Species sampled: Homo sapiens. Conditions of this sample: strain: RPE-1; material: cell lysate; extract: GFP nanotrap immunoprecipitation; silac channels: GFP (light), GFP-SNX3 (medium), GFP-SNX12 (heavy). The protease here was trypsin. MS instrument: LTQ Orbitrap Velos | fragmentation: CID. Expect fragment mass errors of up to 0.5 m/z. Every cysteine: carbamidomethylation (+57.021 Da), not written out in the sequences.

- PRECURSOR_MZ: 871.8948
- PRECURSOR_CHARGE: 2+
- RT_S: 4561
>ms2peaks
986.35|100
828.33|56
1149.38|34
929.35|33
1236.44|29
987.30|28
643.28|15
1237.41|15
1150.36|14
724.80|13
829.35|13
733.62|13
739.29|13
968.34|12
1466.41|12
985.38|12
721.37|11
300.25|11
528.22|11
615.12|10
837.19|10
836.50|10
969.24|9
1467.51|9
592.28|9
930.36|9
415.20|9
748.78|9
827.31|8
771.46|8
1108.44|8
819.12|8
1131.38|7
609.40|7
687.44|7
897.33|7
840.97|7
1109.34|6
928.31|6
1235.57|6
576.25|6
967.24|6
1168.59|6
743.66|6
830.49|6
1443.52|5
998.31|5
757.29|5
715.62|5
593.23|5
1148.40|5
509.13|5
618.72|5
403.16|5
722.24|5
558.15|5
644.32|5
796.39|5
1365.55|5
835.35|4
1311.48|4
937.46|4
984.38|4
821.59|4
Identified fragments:
300.25	y(2)+
415.20	y(3)+
528.22	y(4)+
643.28	y(5)+
828.33	y(7)+
929.35	y(8)+
986.35	y(9)+
1149.38	y(10)+
1236.44	y(11)+
618.72	y(11)++
1365.55	y(12)+
733.62	y(13)++
757.29	b(6)+
1443.52	b(13)+
968.34	y(9)-H2O+
1131.38	y(10)-H2O+
724.80	y(13)-H2O++
576.25	b(5)-H2O+
739.29	b(6)-H2O+
796.39	b(7)-H2O+
897.33	b(8)-H2O+
1311.48	b(12)-NH3+
644.32	y(5)+ isotope
829.35	y(7)+ isotope
930.36	y(8)+ isotope
969.24	y(9)-H2O+ isotope
987.30	y(9)+ isotope
1150.36	y(10)+ isotope
1237.41	y(11)+ isotope
Possible peptides:
  YLTESYGTGQDIDDR(+10.01) (prob. 99%)
Modified residues: a heavy SILAC label on R15; Molecular formula: C67[13C]6H109N15[15N]4O30; Theoretical neutral mass: 1741.7670 Da; Mass error: +4.6 ppm; Share of listed intensity explained: 67%; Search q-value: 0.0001; Protein: Unconventional myosin-VI (MYO6, Q9UM54); Residues: 167-181; Taxon: Homo sapiens; Residues whose order the peaks leave open: Y1-L2, G9-Q10, D14-R15